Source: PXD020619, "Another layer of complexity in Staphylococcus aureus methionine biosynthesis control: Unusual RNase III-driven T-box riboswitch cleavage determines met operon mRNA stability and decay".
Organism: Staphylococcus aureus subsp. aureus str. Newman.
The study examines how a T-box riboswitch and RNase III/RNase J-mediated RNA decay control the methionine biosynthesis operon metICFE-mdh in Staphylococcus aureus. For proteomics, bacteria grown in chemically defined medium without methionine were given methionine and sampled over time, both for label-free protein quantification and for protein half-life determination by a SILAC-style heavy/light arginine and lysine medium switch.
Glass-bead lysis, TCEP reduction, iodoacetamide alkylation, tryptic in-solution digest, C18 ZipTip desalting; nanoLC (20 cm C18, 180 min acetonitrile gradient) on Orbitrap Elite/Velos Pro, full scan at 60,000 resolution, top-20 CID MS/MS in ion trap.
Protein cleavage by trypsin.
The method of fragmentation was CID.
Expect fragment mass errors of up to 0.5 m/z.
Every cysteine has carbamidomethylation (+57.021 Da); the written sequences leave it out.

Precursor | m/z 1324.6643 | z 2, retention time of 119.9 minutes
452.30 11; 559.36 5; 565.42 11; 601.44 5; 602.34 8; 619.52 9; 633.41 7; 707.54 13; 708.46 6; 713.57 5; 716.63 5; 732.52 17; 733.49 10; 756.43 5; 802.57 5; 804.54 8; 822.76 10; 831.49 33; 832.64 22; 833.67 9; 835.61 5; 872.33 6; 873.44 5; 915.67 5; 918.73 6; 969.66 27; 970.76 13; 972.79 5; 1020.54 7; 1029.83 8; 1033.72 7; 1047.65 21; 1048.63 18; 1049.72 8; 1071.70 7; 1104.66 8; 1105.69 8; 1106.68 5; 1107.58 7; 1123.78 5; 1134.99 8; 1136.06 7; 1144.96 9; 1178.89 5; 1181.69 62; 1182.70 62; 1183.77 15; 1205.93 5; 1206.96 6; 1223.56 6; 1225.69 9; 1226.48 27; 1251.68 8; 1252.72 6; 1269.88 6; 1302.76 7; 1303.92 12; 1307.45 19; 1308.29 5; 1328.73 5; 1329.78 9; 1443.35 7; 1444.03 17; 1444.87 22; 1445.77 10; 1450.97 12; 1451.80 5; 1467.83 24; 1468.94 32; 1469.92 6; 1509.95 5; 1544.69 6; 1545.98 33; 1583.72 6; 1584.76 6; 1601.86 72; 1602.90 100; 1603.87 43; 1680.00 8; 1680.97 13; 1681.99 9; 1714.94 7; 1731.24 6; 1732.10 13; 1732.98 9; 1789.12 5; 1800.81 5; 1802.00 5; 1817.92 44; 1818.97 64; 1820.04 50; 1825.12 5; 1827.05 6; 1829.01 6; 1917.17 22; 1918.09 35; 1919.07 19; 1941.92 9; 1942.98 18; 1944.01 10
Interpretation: VVYKEIVSEGTDFPDFDAALAAYK
Est. probability: 0.99
Mods: none
Molecular formula: C123H182N26O39
Theoretical neutral mass: 2647.3058 Da
Precursor mass error: +3.1 ppm
Share of listed intensity explained: 36%
Bonds covered: 15 of 23
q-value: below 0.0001
Protein's organism: Staphylococcus aureus
Precursor neutral mass: 2647.314 Da
Peak labels:
m/z 1601.86: y15
m/z 1181.69: y11
m/z 1817.92: y17
m/z 831.49: b7
m/z 969.66: y9
m/z 1467.83: b13
m/z 832.64: b7 isotope
m/z 1917.17: y18
m/z 1047.65: b9
m/z 732.52: b6
m/z 707.54: y7
m/z 970.76: y9 isotope
m/z 452.30: y4
m/z 565.42: y5
m/z 733.49: b6 isotope
m/z 619.52: b5
m/z 1225.69: y22^2
m/z 1941.92: b17
m/z 1251.68: b23^2
m/z 602.34: b5-NH3
m/z 1104.66: b10
m/z 804.54: y8-H2O
m/z 1680.00: b15
m/z 1302.76: b12-H2O
m/z 918.73: b8
m/z 708.46: y7 isotope
m/z 1544.69: y14
m/z 1827.05: b16
m/z 1800.81: y17-NH3
m/z 1802.00: y17-NH3 isotope
m/z 1328.73: y12
m/z 601.44: b5-H2O